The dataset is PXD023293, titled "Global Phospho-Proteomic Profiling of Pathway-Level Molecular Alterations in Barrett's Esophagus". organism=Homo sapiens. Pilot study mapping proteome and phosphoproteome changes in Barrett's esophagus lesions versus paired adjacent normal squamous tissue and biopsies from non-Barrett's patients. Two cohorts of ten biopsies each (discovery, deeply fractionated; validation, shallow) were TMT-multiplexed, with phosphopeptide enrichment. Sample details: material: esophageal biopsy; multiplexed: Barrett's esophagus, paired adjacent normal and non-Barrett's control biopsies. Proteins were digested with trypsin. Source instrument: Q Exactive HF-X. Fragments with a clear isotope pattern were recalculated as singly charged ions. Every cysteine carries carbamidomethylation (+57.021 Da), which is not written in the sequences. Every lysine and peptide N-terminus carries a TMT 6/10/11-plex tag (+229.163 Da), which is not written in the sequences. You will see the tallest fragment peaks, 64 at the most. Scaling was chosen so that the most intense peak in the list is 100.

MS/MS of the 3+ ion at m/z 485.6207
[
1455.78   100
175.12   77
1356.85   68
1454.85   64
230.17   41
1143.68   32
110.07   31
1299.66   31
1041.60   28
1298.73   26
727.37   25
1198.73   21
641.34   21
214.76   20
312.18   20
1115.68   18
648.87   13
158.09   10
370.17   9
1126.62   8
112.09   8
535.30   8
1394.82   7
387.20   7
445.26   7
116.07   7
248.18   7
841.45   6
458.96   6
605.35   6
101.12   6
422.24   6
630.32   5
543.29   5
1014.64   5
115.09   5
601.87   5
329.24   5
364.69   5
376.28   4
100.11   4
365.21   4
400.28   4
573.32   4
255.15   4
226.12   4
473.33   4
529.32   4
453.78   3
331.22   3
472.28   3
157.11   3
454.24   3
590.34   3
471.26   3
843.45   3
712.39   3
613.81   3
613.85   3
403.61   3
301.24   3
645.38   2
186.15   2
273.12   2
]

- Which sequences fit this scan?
  VAEQKEHR, probability 98%

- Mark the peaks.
  * 175.12 = y1
* 312.18 = y2
* 1126.62 = y7
* 329.24 = b1
* 400.28 = b2
* 529.32 = b3
* 1014.64 = b5
* 1143.68 = b6
* 157.11 = y1-H2O
* 158.09 = y1-NH3
* 301.24 = a1
* 1115.68 = a6
* 1454.85 = prec
* 110.07 = immonium H
* 112.09 = immonium R-NH3
* 230.17 = cleaved tag

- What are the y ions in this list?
  y1, y2 and y7.

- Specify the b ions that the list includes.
  b1, b2, b3, b5 and b6.

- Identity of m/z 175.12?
  m/z 175.12, ion y1, the last residue (R), charge 1+.

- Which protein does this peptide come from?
  DNA repair protein XRCC1 (XRCC1, P18887), residues 495 to 502.